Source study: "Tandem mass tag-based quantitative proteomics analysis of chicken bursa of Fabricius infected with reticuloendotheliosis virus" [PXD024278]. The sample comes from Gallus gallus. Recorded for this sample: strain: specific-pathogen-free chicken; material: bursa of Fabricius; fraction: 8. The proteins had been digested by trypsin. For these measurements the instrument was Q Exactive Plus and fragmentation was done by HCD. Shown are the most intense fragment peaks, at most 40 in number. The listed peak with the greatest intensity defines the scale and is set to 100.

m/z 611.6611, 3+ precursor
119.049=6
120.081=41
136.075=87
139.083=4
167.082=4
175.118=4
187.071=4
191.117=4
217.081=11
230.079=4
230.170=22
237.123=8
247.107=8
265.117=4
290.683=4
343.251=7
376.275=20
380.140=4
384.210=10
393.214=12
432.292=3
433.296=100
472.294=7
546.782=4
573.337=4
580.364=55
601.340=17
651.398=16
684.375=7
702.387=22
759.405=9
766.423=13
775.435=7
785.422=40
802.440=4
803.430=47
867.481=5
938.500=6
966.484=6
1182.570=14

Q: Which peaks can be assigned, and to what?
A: 376.275 y1 | 433.296 y2 | 580.364 y3 | 290.683 y3^2+ | 651.398 y4 | 766.423 y5 | 867.481 y6 | 343.251 b1 | 472.294 b2 | 601.340 b3 | 702.387 b4 | 803.430 b5 | 966.484 b6 | 1182.570 b8 | 684.375 b4-H2O | 785.422 b5-H2O | 573.337 a3 | 775.435 a5 | 938.500 a6 | 187.071 int. DA | 217.081 int. TD | 237.123 int. TY-CO | 247.107 int. TY-H2O | 265.117 int. TY | 380.140 int. YTD | 120.081 imm(F) | 136.075 imm(Y) | 230.170 whole tag

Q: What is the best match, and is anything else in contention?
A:
  (tmt)-LEETTYTDAFGK(tmt) (very strong, 99%)

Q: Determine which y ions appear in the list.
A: y1, y2, y3, y4, y5 and y6.